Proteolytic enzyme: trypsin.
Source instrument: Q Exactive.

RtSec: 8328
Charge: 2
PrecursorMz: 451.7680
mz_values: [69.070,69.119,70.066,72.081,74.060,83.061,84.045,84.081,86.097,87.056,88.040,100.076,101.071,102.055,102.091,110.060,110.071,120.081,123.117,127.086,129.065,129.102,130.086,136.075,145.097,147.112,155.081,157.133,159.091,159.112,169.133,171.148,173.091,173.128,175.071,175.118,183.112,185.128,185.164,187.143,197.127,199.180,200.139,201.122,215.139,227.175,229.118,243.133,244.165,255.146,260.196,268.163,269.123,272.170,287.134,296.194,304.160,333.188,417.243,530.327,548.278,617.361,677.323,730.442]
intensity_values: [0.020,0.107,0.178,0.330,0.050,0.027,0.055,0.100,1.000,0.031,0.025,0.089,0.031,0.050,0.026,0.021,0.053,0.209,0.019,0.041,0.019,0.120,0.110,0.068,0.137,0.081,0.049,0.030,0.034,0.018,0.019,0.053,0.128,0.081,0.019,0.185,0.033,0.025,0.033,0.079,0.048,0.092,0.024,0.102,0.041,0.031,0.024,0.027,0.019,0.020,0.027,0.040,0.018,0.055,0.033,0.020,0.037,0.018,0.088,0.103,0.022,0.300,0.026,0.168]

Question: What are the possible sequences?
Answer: ATLSLLER [0.99]

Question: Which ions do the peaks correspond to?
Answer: imm. T (74.060), imm. E-H2O (84.045), imm. L/I (86.097), imm. E (102.055), a(2) (145.097), b(2)-H2O (155.081), b(2) (173.091), LS-CO internal (173.128), y(1) (175.118), LS-H2O internal (183.112), TL-CO internal (187.143), TL-H2O internal (197.127), LL-CO internal (199.180), LS internal (201.122), TL internal (215.139), LL internal (227.175), LE internal (243.133), b(3)-H2O (268.163), y(2)-NH3 (287.134), y(2) (304.160), y(3) (417.243), y(4) (530.327), y(5) (617.361), y(6) (730.442)

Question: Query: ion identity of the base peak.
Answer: Peak m/z 86.097 -> imm. L/I: the immonium ion of leucine or isoleucine.